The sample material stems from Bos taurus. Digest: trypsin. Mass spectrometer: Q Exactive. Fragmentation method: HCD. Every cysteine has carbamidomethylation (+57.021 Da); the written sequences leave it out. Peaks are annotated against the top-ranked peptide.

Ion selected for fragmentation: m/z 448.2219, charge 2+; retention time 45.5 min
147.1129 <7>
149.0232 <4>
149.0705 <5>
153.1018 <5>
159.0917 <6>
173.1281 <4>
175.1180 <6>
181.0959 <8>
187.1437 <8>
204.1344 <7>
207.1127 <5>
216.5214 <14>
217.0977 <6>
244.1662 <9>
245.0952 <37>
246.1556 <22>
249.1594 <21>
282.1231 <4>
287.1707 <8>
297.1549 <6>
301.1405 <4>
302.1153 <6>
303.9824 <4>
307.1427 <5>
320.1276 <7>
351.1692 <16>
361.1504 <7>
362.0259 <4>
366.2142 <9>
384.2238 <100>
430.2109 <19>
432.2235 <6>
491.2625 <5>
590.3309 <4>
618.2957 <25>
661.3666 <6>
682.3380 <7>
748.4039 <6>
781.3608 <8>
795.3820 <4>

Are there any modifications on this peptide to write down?
Yes, specifically oxidation on M1.

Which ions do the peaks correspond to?
b2: 245.0952
y2: 246.1556
b2-CH4SO: 181.0959
y1: 175.1180
a2: 217.0977
y6: 748.4039

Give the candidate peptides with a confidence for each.
M(+15.99)PLEYAR, probability 98%